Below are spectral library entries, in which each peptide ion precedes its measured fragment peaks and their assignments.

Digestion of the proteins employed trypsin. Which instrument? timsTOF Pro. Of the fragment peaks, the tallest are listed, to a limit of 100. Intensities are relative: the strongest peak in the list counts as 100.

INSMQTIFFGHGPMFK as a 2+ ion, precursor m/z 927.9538
productMz=315.166; rel_int=3; assignment=b3+
productMz=430.181; rel_int=1
productMz=461.180; rel_int=1; assignment=internal-NSMQ
productMz=463.230; rel_int=2
productMz=522.273; rel_int=5; assignment=y4+
productMz=543.256; rel_int=2
productMz=561.264; rel_int=1
productMz=562.227; rel_int=1
productMz=574.265; rel_int=4; assignment=b5+
productMz=579.294; rel_int=6; assignment=y5+
productMz=628.271; rel_int=2
productMz=640.270; rel_int=1
productMz=657.305; rel_int=4; assignment=b6-H2O+
productMz=658.289; rel_int=2; assignment=b6-NH3+
productMz=675.311; rel_int=2; assignment=b6+
productMz=675.367; rel_int=1
productMz=716.351; rel_int=4; assignment=y6+
productMz=742.388; rel_int=1
productMz=760.400; rel_int=2; assignment=a7+
productMz=770.380; rel_int=5; assignment=b7-H2O+
productMz=770.870; rel_int=2; assignment=y13++
productMz=773.375; rel_int=10; assignment=y7+
productMz=788.396; rel_int=3; assignment=b7+
productMz=871.406; rel_int=3; assignment=y15++
productMz=887.423; rel_int=1
productMz=911.437; rel_int=1
productMz=917.458; rel_int=2; assignment=b8-H2O+
productMz=919.438; rel_int=13; assignment=prec-NH3++
productMz=935.464; rel_int=1; assignment=b8+
productMz=1067.509; rel_int=15; assignment=y9+
productMz=1180.595; rel_int=4; assignment=y10+
productMz=1281.645; rel_int=4; assignment=y11+
productMz=1282.650; rel_int=5; assignment=y11+ iso1
productMz=1409.703; rel_int=5; assignment=y12+
productMz=1411.700; rel_int=2
productMz=1609.763; rel_int=2; assignment=y14-H2O+
productMz=1627.771; rel_int=11; assignment=y14+
productMz=1629.772; rel_int=6
productMz=1723.815; rel_int=1; assignment=y15-H2O+
productMz=1742.817; rel_int=7
productMz=1752.784; rel_int=3
productMz=1836.877; rel_int=10
productMz=1837.955; rel_int=1
productMz=1838.868; rel_int=10
productMz=1854.897; rel_int=100; assignment=prec+
productMz=1855.798; rel_int=2
productMz=1858.907; rel_int=5
Certainty: 0.99

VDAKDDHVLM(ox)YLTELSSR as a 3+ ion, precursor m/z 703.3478
productMz=357.103; rel_int=3
productMz=368.116; rel_int=2
productMz=410.682; rel_int=3
productMz=415.194; rel_int=3
productMz=420.222; rel_int=3
productMz=462.267; rel_int=5; assignment=y4+
productMz=463.718; rel_int=5
productMz=464.160; rel_int=3
productMz=468.194; rel_int=3
productMz=482.527; rel_int=3
productMz=484.758; rel_int=2; assignment=y8++
productMz=505.661; rel_int=3
productMz=521.245; rel_int=6
productMz=529.258; rel_int=5; assignment=b5+
productMz=529.771; rel_int=3
productMz=538.777; rel_int=3
productMz=539.770; rel_int=6
productMz=545.258; rel_int=3
productMz=551.603; rel_int=2
productMz=558.767; rel_int=4
productMz=564.185; rel_int=3
productMz=569.280; rel_int=3
productMz=571.838; rel_int=3
productMz=572.273; rel_int=4
productMz=573.778; rel_int=3
productMz=574.289; rel_int=2; assignment=y5-NH3+
productMz=582.254; rel_int=2
productMz=591.306; rel_int=12; assignment=y5+
productMz=598.293; rel_int=3
productMz=602.217; rel_int=2
productMz=603.633; rel_int=3
productMz=605.301; rel_int=2
productMz=617.290; rel_int=2
productMz=621.245; rel_int=3
productMz=622.302; rel_int=3
productMz=624.800; rel_int=3
productMz=626.304; rel_int=4
productMz=632.861; rel_int=3
productMz=634.197; rel_int=3
productMz=638.305; rel_int=15
productMz=644.297; rel_int=2
productMz=647.316; rel_int=6
productMz=649.414; rel_int=3
productMz=652.302; rel_int=16; assignment=b11++
productMz=658.909; rel_int=3
productMz=659.204; rel_int=2
productMz=664.658; rel_int=2
productMz=665.318; rel_int=7
productMz=668.018; rel_int=2
productMz=675.797; rel_int=3
productMz=677.848; rel_int=2
productMz=678.311; rel_int=4
productMz=681.283; rel_int=3
productMz=684.315; rel_int=2
productMz=692.357; rel_int=60; assignment=y6+
productMz=693.503; rel_int=2
productMz=696.966; rel_int=4
productMz=700.293; rel_int=3
productMz=708.844; rel_int=3; assignment=b12++
productMz=709.342; rel_int=4; assignment=b12++ iso1
productMz=716.834; rel_int=3
productMz=745.308; rel_int=4
productMz=747.353; rel_int=2
productMz=754.373; rel_int=4
productMz=778.384; rel_int=7
productMz=781.344; rel_int=26; assignment=b7+
productMz=790.269; rel_int=3
productMz=790.397; rel_int=5; assignment=y13++
productMz=792.889; rel_int=2
productMz=805.442; rel_int=24; assignment=y7+
productMz=809.885; rel_int=3
productMz=813.831; rel_int=3
productMz=823.415; rel_int=8
productMz=852.420; rel_int=4; assignment=a8+
productMz=858.883; rel_int=3
productMz=859.077; rel_int=4
productMz=867.419; rel_int=2
productMz=880.415; rel_int=18; assignment=b8+
productMz=894.441; rel_int=4
productMz=965.501; rel_int=5
productMz=968.503; rel_int=15; assignment=y8+
productMz=972.978; rel_int=3
productMz=973.485; rel_int=6
productMz=991.453; rel_int=3
productMz=1004.423; rel_int=5
productMz=1115.555; rel_int=9
productMz=1140.532; rel_int=10; assignment=b10+
productMz=1202.589; rel_int=6
productMz=1204.527; rel_int=6
productMz=1388.689; rel_int=15
productMz=1518.740; rel_int=8
productMz=1822.895; rel_int=5; assignment=y15+
productMz=1829.928; rel_int=6; assignment=y16-CH4SO+
productMz=1893.931; rel_int=16
productMz=1893.938; rel_int=26; assignment=y16+
productMz=2008.965; rel_int=31; assignment=y17+
productMz=2044.028; rel_int=23
productMz=2088.997; rel_int=11
productMz=2105.912; rel_int=13
productMz=2108.033; rel_int=100; assignment=prec+
Certainty: 0.99